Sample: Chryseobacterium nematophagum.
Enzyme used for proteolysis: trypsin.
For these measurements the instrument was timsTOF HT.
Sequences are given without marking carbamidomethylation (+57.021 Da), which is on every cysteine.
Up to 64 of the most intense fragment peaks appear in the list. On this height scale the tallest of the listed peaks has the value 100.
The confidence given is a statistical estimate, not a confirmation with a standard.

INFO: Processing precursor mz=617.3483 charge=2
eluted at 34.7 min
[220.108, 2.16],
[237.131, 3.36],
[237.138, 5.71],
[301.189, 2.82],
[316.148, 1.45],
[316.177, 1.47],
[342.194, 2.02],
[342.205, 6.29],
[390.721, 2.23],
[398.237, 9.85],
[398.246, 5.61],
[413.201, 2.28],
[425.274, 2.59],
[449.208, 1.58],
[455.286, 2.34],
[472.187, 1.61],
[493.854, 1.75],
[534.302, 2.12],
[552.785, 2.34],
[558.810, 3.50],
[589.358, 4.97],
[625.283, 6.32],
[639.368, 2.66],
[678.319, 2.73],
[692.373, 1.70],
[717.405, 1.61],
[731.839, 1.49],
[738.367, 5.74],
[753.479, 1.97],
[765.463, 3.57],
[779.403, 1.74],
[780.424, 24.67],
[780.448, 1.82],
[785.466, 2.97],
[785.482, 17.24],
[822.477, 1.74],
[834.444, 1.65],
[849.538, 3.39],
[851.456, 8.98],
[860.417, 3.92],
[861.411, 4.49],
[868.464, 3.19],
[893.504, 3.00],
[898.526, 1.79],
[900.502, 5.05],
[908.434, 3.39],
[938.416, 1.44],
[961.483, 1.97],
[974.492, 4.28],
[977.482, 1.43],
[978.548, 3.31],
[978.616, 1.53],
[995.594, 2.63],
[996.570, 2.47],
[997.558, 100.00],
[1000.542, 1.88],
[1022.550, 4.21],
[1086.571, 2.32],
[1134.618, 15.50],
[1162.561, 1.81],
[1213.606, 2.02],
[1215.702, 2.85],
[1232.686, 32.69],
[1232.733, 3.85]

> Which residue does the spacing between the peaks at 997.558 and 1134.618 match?
The residue matching the gap of 137.060 is histidine (H), residue mass 137.059.

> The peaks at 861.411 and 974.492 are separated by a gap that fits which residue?
For a gap of 113.081, the match is leucine or isoleucine (L/I), with residue mass 113.084.

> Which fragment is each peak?
ion	m/z
y5	589.358
y7 +PV	785.482
y8 +N(+0.98)	900.502
y9 +P	997.558
y10 +H	1134.618
b2 +VH	237.138
b4 +PN(+0.98)	449.208
b8	861.411
b9 +I	974.492
y10-H2O++	558.810
b3-H2O	316.177
int(DIL)	342.205
int(N(+0.98)PVT)	413.201
int(PN(+0.98)PVTD)	625.283
int(PVTDIL)	639.368

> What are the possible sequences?
VHPN(+0.98)PVTDILK
Assignment confidence: 99%